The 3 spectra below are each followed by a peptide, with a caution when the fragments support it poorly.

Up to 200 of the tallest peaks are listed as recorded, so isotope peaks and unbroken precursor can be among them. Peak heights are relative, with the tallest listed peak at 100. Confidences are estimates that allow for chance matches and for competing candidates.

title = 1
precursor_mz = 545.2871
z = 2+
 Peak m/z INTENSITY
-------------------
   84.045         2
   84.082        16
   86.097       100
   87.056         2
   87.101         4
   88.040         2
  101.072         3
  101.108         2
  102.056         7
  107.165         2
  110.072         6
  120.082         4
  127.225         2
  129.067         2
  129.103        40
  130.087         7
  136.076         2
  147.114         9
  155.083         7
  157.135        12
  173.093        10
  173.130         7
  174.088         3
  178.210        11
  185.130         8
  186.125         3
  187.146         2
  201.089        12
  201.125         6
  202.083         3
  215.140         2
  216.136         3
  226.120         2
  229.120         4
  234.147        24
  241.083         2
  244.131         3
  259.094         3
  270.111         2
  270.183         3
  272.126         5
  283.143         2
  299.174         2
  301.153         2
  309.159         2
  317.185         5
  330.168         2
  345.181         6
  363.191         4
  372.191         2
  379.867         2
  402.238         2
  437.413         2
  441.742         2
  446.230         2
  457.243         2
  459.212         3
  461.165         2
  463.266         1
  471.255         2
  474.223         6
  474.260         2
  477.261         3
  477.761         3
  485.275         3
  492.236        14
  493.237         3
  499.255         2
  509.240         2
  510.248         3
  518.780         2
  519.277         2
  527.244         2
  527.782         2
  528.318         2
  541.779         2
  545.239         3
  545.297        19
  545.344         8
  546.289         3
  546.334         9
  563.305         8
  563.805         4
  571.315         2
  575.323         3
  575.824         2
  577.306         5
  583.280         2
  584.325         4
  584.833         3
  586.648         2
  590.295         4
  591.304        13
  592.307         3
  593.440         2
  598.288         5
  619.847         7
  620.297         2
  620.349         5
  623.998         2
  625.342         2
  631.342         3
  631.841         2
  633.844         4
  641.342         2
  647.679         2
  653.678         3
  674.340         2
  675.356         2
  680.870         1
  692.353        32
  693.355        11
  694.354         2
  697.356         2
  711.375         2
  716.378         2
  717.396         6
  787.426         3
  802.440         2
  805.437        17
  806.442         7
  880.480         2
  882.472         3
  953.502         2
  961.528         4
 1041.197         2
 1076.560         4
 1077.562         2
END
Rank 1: KN[Deamidated]ILQETDK (confidence 0.80); KNILQ[Deamidated]ETDK (confidence 0.10)
The fragments leave the site open.
Fragment annotation under the best match:
147.114 y1
363.191 y3
492.236 y4
620.297 y5
244.131 b2
129.103 y1-H2O
130.087 y1-NH3
345.181 y3-H2O
474.223 y4-H2O
226.120 b2-H2O
101.108 a1
216.136 a2
545.297 parent++
84.045 imm(E-H2O)
84.082 imm(K-NH3)
86.097 imm(L/I)
88.040 imm(D)
101.072 imm(Q)
102.056 imm(E)
87.101 imm(L/I) iso1
493.237 y4 iso1

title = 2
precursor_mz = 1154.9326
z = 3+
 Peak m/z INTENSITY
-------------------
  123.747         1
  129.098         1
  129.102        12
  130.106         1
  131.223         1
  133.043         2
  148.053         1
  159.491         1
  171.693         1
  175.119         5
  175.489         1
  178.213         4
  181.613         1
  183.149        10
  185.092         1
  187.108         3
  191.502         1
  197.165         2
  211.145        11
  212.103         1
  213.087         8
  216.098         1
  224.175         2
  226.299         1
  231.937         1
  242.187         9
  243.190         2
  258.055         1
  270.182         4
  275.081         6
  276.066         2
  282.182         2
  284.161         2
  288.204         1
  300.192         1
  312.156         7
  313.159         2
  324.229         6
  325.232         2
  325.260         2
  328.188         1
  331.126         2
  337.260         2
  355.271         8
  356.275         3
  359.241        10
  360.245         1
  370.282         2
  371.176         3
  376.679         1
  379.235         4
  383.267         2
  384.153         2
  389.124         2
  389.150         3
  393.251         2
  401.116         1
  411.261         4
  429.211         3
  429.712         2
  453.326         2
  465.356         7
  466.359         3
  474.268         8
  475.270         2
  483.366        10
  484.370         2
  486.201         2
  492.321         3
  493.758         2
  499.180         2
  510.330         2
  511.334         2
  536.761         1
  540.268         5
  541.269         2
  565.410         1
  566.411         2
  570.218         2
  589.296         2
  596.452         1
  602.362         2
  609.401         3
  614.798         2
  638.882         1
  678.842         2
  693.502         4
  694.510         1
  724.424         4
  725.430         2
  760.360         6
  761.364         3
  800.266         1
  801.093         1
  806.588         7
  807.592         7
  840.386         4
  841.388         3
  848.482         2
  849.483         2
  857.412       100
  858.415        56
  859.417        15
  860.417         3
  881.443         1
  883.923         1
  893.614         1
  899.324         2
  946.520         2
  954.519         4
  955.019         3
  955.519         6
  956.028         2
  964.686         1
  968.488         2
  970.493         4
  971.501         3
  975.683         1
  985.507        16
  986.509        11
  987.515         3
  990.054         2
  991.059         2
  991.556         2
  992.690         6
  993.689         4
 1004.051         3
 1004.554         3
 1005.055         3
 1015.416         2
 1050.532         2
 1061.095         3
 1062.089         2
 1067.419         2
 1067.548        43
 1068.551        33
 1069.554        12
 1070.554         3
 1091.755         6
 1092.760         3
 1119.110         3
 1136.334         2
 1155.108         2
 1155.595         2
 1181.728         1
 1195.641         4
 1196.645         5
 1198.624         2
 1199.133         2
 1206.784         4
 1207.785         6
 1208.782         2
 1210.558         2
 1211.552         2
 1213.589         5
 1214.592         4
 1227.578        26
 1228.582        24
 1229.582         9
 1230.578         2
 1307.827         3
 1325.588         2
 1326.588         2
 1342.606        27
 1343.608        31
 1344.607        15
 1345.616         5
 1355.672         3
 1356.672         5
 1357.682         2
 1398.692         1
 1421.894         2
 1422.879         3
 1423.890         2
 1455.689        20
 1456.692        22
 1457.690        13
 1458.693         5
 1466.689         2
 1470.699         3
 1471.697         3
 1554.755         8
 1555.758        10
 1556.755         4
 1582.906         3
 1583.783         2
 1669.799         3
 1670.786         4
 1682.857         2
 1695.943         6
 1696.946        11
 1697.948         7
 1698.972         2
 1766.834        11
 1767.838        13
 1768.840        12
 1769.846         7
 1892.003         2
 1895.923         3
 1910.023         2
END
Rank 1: KLKIPIISVVDTNC[Carbamidomethyl]NPDVIDC[Carbamidomethyl]PIPGNDDAIR picked at isotope +1 (confidence 0.99)
Bond coverage: 25 of 30
Residues whose order the peaks leave open: K1-L2, P5-I6, N13-N15, G25-N26
Fragment annotation:
175.119 y1
288.204 y2
359.241 y3
474.268 y4
589.296 y5
760.360 y7
857.412 y8
429.211 y8++
970.493 y9
1067.548 y10
1227.578 y11
1342.606 y12
1455.689 y13
1554.755 y14
1669.799 y15
1766.834 y16
883.923 y16++
242.187 b2
370.282 b3
483.366 b4
693.502 b6
806.588 b7
893.614 b8
992.690 b9
1091.755 b10
1206.784 b11
1307.827 b12
1695.943 b15
848.482 b15++
954.519 b17++
1004.051 b18++
840.386 y8-NH3
1050.532 y10-NH3
1210.558 y11-NH3
1325.588 y12-NH3
224.175 b2-H2O
465.356 b4-H2O
964.686 a9
183.149 internal IP-CO
185.092 internal PD-CO
187.108 internal SV
211.145 internal IP
212.103 internal NP
213.087 internal PD
216.098 internal TN
275.081 internal NC[Carbamidomethyl]
276.066 internal DC[Carbamidomethyl]
282.182 internal ISV-H2O
300.192 internal ISV
312.156 internal PDV
324.229 internal IPI
328.188 internal DVI
331.126 internal DTN
355.271 internal LKI
371.176 internal C[Carbamidomethyl]PI
384.153 internal PGND
389.124 internal NC[Carbamidomethyl]N
389.150 internal IDC[Carbamidomethyl]
411.261 internal PIIS
486.201 internal IDC[Carbamidomethyl]P
499.180 internal PGNDD
510.330 internal PIISV
540.268 internal PDVID
570.218 internal PGNDDA
609.401 internal PIISVV
133.043 imm(C(cam))
243.190 b2 iso1
313.159 internal PDV iso1
325.232 internal IPI iso1
356.275 internal LKI iso1
360.245 y3 iso1
429.712 y8++ iso1
466.359 b4-H2O iso1
475.270 y4 iso1
484.370 b4 iso1
511.334 internal PIISV iso1
541.269 internal PDVID iso1
694.510 b6 iso1
761.364 y7 iso1
807.592 b7 iso1
841.388 y8-NH3 iso1
858.415 y8 iso1
859.417 y8 iso2
860.417 y8 iso3
955.019 b17++ iso1
955.519 b17++ iso2
956.028 b17++ iso3
971.501 y9 iso1
993.689 b9 iso1
1004.554 b18++ iso1
1005.055 b18++ iso2
1068.551 y10 iso1
1069.554 y10 iso2
1070.554 y10 iso3
1092.760 b10 iso1
1207.785 b11 iso1
1208.782 b11 iso2
1211.552 y11-NH3 iso1
1228.582 y11 iso1
1229.582 y11 iso2
1230.578 y11 iso3
1326.588 y12-NH3 iso1
1343.608 y12 iso1
1344.607 y12 iso2
1345.616 y12 iso3
1456.692 y13 iso1
1457.690 y13 iso2
1458.693 y13 iso3
1555.758 y14 iso1
1556.755 y14 iso2
1670.786 y15 iso1
1696.946 b15 iso1
1697.948 b15 iso2
1698.972 b15 iso3
1767.838 y16 iso1
1768.840 y16 iso2
1769.846 y16 iso3

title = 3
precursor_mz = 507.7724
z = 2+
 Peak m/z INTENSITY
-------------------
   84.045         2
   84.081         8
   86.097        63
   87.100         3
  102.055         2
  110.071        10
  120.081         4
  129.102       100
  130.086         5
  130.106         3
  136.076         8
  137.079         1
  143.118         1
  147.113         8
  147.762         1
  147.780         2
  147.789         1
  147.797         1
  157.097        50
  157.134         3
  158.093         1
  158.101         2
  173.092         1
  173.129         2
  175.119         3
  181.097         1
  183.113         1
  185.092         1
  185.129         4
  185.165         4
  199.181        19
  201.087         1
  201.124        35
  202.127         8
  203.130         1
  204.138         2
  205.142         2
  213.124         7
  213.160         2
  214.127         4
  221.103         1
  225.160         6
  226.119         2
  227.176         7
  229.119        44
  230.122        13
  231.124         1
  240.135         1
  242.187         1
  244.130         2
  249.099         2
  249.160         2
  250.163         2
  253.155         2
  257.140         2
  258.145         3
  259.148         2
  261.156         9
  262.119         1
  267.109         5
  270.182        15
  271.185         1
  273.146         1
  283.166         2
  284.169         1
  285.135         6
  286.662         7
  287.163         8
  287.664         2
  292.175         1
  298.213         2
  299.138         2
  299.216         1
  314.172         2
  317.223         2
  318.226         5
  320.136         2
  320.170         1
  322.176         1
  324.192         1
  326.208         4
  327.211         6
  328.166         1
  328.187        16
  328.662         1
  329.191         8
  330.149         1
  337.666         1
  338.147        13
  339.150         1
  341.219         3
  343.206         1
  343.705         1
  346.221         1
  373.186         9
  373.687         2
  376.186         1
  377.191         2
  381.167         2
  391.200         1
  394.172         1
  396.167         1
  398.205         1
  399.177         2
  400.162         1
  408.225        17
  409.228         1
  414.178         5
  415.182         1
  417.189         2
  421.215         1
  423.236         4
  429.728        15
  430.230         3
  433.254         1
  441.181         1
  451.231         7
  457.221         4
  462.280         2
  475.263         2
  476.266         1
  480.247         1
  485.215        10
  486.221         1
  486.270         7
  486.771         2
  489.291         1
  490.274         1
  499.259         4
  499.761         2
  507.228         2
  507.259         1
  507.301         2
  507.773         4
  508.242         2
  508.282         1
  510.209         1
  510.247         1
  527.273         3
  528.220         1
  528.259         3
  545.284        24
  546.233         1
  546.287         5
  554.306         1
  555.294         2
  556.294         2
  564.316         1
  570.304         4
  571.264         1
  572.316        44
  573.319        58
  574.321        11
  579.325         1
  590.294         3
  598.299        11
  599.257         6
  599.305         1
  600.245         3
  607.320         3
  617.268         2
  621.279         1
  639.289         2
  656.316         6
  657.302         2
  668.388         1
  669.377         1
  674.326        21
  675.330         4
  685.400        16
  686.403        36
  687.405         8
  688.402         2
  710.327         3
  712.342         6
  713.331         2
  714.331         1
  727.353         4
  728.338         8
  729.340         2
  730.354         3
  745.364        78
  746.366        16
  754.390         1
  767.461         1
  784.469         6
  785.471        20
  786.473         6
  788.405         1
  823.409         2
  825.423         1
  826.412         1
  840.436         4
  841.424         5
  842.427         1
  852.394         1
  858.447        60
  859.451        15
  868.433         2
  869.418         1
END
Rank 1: [Acetyl]-ILAEHFNK picked at isotope +1 (confidence 0.90)
Bond coverage: 7 of 7
Residues whose order the peaks leave open: none
Fragment annotation:
147.113 y1
261.156 y2
408.225 y3
545.284 y4
273.146 y4++
674.326 y5
337.666 y5++
745.364 y6
373.186 y6++
858.447 y7
429.728 y7++
129.102 y1-H2O
130.086 y1-NH3
244.130 y2-NH3
391.200 y3-NH3
527.273 y4-H2O
528.259 y4-NH3
656.316 y5-H2O
657.302 y5-NH3
328.662 y5-H2O++
727.353 y6-H2O
728.338 y6-NH3
840.436 y7-H2O
841.424 y7-NH3
421.215 y7-NH3++
314.172 internal LAE
320.136 internal AEH-H2O
338.147 internal AEH
396.167 internal EHF-H2O
399.177 internal HFN
414.178 internal EHF
451.231 internal LAEH
485.215 internal AEHF
528.220 internal EHFN
84.045 imm(E-H2O)
84.081 imm(K-NH3)
86.097 imm(L/I)
102.055 imm(E)
110.071 imm(H)
120.081 imm(F)
87.100 imm(L/I) iso1
130.106 y1-H2O iso1
339.150 internal AEH iso1
373.687 y6++ iso1
409.228 y3 iso1
415.182 internal EHF iso1
430.230 y7++ iso1
486.221 internal AEHF iso1
546.287 y4 iso1
675.330 y5 iso1
729.340 y6-NH3 iso1
746.366 y6 iso1
842.427 y7-NH3 iso1
859.451 y7 iso1

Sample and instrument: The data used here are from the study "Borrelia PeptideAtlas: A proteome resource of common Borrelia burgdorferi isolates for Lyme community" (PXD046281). The origin of the sample is Borreliella burgdorferi.